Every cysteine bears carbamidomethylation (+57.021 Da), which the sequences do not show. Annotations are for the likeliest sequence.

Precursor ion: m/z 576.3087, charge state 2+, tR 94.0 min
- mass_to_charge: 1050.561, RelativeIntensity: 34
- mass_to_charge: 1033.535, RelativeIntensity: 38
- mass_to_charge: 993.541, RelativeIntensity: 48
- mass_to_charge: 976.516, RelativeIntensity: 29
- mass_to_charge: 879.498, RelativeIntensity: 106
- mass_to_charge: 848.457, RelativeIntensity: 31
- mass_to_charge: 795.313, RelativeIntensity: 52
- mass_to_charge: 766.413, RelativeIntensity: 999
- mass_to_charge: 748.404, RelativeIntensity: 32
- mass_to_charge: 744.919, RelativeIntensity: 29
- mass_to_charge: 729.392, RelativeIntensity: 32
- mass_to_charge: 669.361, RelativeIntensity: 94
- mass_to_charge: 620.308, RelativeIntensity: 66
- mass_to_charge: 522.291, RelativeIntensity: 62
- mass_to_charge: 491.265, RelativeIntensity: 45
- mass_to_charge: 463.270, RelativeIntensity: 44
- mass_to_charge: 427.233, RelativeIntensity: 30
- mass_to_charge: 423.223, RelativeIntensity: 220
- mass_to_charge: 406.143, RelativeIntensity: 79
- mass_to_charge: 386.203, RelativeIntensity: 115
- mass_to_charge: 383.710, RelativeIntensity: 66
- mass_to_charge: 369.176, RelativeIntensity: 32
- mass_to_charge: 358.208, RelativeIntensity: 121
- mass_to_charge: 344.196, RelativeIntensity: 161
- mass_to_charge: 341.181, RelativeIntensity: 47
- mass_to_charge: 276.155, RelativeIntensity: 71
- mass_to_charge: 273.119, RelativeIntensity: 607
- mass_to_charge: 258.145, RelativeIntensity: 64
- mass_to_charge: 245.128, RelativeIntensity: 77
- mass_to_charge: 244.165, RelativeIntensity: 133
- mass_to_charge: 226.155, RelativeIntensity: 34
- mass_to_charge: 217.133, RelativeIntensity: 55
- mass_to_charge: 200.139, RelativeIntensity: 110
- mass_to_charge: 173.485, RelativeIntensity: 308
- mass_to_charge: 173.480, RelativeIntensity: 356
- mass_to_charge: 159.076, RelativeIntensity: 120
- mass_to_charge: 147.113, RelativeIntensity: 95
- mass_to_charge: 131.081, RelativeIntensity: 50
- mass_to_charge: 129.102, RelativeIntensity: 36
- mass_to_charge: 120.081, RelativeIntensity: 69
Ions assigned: 120.081 is immonium F; 129.102 is y1-H2O; 131.081 is a2; 147.113 is y1; 159.076 is b2; 217.133 is PF-CO internal; 245.128 is PF internal; 258.145 is y2-H2O; 273.119 is b3; 276.155 is y2; 344.196 is PFV internal; 358.208 is a4; 369.176 is b4-NH3; 383.710 is y6++; 386.203 is b4; 423.223 is y3; 491.265 is PFVF internal; 522.291 is y4; 620.308 is PFVFE internal; 669.361 is y5; 729.392 is b7; 748.404 is y6-H2O; 766.413 is y6; 879.498 is y7; 976.516 is y8-NH3; 993.541 is y8; 1033.535 is y9-NH3; 1050.561 is y9
Candidate sequences: {"TGNLPFVFEK": "confident, 99%"}
Modified residues: none
Monoisotopic mass: 1150.6023 Da
Mass error: +0.5 ppm
Share of listed intensity explained: 74%
Cleavages seen: 9 of 9
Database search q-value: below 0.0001
Protein match: Glutamate--cysteine ligase (CHLRE_02g077100v5, A8IA77)
Protein's organism: Chlamydomonas reinhardtii
Observed mass: 1150.603 Da
Order taken from the database: none

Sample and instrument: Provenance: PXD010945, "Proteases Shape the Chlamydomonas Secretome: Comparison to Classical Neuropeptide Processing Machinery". Origin (species): Chlamydomonas reinhardtii. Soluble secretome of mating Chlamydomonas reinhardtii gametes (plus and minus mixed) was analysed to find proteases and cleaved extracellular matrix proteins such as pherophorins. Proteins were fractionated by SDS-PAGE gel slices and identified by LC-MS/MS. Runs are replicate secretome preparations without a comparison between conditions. Conditions of this sample: material: soluble secretome of mating gametes; extract: SDS-PAGE gel slice, tryptic digest. The digestion used trypsin. Recorded with HCD fragmentation (instrument: Orbitrap Fusion).